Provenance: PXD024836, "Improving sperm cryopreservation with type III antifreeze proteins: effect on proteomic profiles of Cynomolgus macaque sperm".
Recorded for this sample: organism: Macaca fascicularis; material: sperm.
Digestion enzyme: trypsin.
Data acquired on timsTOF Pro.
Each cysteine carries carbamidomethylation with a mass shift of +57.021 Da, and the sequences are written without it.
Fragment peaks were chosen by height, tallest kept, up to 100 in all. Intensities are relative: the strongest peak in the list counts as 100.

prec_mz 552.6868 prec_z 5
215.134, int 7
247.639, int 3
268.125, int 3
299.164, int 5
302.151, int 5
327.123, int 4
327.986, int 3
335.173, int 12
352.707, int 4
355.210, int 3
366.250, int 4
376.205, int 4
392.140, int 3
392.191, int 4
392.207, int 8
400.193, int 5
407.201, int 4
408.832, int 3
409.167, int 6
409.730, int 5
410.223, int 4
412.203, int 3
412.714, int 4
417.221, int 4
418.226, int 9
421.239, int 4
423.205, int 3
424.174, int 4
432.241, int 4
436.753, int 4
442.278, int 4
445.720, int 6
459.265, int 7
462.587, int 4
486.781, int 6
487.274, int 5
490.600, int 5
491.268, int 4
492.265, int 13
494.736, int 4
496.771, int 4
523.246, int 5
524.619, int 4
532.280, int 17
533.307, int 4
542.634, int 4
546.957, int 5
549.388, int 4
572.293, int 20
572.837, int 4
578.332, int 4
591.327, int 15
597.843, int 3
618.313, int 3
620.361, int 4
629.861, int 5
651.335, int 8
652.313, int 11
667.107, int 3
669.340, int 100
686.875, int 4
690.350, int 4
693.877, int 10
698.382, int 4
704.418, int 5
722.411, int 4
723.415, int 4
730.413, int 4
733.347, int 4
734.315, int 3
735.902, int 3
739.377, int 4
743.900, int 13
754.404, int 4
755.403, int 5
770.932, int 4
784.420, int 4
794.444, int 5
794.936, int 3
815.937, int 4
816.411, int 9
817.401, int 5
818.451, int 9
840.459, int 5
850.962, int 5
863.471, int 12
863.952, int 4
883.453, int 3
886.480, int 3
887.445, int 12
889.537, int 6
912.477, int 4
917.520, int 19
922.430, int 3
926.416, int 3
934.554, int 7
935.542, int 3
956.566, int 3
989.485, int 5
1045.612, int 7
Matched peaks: 335.17 -> y5++ | 352.71 -> b6++ | 355.21 -> b3 | 392.19 -> y9+++ | 392.21 -> y3-NH3 | 400.19 -> y6-NH3++ | 409.73 -> b7++ | 417.22 -> internal-PYR | 459.27 -> b8++ | 462.59 -> b12+++ | 492.27 -> b4 | 572.29 -> y4 | 591.33 -> b5 | 620.36 -> b11-NH3++ | 652.31 -> y5-NH3 | 669.34 -> y5 | 704.42 -> b6 | 743.90 -> b13++ | 784.42 -> b20+++ | 816.41 -> y6 | 818.45 -> b7 | 886.48 -> b15++ | 887.45 -> y7 | 917.52 -> b8 | 1045.61 -> b9
Interpretation: RPTHVINVKPNETVWTAFPYRPH
Probability correct: 99%
PTMs: none
Formula: C128H191N37O32
Calculated monoisotopic mass: 2758.4456 Da
Error: -17.4 ppm
Cleavages seen: 16 of 22
Order not fixed by the main ion series: R1-T3, P10-E12, R21-H23